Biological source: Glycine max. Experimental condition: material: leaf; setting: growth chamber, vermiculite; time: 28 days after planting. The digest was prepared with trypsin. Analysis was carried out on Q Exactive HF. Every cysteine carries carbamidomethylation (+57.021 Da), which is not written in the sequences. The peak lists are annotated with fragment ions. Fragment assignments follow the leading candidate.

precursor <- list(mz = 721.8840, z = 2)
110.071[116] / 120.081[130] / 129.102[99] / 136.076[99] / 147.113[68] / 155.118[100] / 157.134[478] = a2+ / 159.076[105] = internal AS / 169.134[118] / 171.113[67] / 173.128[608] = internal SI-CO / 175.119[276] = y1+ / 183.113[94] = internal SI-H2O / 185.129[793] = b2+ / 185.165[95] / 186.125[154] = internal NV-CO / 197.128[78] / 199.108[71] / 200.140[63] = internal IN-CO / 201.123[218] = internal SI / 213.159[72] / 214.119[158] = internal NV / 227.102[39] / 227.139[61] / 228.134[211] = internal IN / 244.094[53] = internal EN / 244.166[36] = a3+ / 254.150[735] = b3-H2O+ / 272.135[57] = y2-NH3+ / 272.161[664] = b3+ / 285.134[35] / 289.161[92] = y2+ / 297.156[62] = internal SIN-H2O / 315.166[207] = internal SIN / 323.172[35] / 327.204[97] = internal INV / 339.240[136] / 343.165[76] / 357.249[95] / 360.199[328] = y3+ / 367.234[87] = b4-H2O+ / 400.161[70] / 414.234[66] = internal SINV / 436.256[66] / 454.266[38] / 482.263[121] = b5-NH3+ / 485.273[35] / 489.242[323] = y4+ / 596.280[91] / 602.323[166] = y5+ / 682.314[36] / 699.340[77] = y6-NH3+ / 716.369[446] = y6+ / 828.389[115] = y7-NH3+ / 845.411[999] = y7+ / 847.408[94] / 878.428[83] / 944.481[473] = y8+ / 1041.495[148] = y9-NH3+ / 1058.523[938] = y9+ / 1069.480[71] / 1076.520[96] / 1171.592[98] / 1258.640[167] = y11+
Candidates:
* LASINVENIEANR - confident
Modifications: none; Elemental formula: C60H103N19O22; Mass error: +0.7 ppm; Intensity explained: 80%; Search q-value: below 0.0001; Neutral mass: 1441.753 Da; Order taken from the database: L1-A2